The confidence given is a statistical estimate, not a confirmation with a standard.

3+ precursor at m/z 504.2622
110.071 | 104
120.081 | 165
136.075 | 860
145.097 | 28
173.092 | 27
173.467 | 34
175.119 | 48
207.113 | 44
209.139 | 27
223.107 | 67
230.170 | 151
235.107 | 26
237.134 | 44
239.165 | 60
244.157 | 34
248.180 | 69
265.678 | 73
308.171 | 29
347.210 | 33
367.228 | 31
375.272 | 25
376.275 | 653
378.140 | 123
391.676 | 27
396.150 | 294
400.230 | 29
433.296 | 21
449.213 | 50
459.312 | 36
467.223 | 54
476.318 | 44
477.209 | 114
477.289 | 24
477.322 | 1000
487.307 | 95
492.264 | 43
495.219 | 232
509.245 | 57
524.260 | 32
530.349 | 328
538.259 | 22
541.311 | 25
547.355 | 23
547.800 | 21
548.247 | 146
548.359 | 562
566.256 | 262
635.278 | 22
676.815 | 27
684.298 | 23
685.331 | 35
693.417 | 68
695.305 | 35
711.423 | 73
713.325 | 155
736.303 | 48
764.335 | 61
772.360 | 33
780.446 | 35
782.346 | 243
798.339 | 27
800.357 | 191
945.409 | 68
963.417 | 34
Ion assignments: 110.071 H immonium, 120.081 F immonium, 136.075 Y immonium, 145.097 internal AT-CO, 173.092 internal AT, 207.113 internal FS-CO, 209.139 internal HV-CO, 230.170 whole tag, 235.107 internal FS, 237.134 internal HV, 239.165 y2²⁺, 265.678 y3-H2O²⁺, 308.171 internal HVA, 347.210 y4-H2O²⁺, 376.275 y1, 378.140 b3-H2O, 391.676 b7-H2O²⁺, 396.150 b3, 459.312 y2-H2O, 467.223 a4, 477.209 b4-H2O, 477.322 y2, 495.219 b4, 530.349 y3-H2O, 538.259 a5, 548.247 b5-H2O, 548.359 y3, 566.256 b5, 685.331 a6, 693.417 y4-H2O, 711.423 y4, 713.325 b6, 772.360 a7, 780.446 y5-H2O, 782.346 b7-H2O, 800.357 b7, 945.409 b8-H2O, 963.417 b8
Peptide: EEHVAFSYATK(+229.16)
Chance of being right: 0.99
Precursor mass error: -1.2 ppm | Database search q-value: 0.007 | Measured neutral mass: 1509.765 Da | Order not fixed by the main ion series: E1-H3

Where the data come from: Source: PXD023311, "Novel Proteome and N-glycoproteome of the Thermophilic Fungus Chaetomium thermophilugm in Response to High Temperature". The sample comes from Thermochaetoides thermophila. Recorded for this sample: strain: CGMCC 3.17990; material: mycelium; medium: CCM medium; time: 3 days growth; temperature: 30, 50 and 55 °C mixed in one TMT set; fraction: 7. The protease here was trypsin. MS/MS on Q Exactive Plus, fragmentation by HCD.